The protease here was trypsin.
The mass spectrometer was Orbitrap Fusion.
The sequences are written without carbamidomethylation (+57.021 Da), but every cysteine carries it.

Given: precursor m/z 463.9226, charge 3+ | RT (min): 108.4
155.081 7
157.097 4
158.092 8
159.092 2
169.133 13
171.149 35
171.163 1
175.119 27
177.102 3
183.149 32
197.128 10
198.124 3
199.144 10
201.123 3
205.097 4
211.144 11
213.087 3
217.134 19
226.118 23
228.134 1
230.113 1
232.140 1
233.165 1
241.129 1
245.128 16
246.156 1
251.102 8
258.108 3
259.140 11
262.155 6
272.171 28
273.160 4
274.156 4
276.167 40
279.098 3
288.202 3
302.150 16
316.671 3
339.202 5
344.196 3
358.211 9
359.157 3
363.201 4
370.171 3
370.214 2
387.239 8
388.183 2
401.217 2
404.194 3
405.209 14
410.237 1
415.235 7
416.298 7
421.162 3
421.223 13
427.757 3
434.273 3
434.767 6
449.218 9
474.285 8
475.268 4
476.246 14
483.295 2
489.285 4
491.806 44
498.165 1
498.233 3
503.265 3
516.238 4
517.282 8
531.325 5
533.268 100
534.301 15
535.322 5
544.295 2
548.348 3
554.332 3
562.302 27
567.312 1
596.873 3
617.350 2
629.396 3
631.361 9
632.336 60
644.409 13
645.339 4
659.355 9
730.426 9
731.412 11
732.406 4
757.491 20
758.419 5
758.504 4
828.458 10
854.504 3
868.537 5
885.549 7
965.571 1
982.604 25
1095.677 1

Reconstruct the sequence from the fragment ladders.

For precursor m/z 463.9226 and charge 3+: neutral mass 1388.746 Da.

The y series is read from the C-terminus and starts from water plus a proton (19.018):
y1 175.119: +156.101 = R
y2 276.167: +101.048 = T
y3 405.209: +129.042 = E
y4 476.246: +71.037 = A
y5 533.268: +57.022 = G
y6 632.336: +99.068 = V
y8 828.458: +196.122 = a gap consistent with P + V
MH+ exceeds the last y ion by 561.30, corresponding to a stretch that the mass alone does not identify

b fragments, read from the N-terminus, starting with one proton (1.007):
b2 205.097: +204.090 = a gap consistent with F + G
b3 302.150: +97.053 = P
b4 449.218: +147.068 = F
b5 562.302: +113.084 = L/I
b6 659.355: +97.053 = P
b7 758.419: +99.064 = V

Partial sequence: <204.090>PFLPVVGAETR. Leu and Ile weigh the same, so both are written L.

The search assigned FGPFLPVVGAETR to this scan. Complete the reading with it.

204.090 Da is FG, whose residues add up to 204.090.
Calculated mass 1388.745 Da; observed 1388.746 Da.

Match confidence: 99%
Marked peaks: 175.119: y1 | 276.167: y2 | 405.209: y3 | 476.246: y4 | 533.268: y5 | 632.336: y6 | 316.671: y6 2+ | 828.458: y8 | 205.097: b2 | 302.150: b3 | 449.218: b4 | 562.302: b5 | 659.355: b6 | 758.419: b7 | 158.092: y1-NH3 | 259.140: y2-NH3 | 388.183: y3-NH3 | 230.113: y4-NH3 2+ | 516.238: y5-NH3 | 544.295: b5-H2O | 177.102: a2 | 274.156: a3 | 421.223: a4 | 631.361: a6 | 730.426: a7 | 155.081: internal GP | 157.097: internal VG | 169.133: internal PV-CO | 183.149: internal LP-CO | 197.128: internal PV | 211.144: internal LP | 217.134: internal PF-CO | 228.134: internal VGA | 245.128: internal PF | 258.108: internal GAE | 358.211: internal PFL | 359.157: internal GAET | 415.235: internal GPFL | 554.332: internal PFLPV
Likely interfering peptide: VVPLPQILDRLK [z=3] - 199.144: b2 | 416.298: y3 | 531.325: y4 | 644.409: y5 | 757.491: y6 | 885.549: y7 | 982.604: y8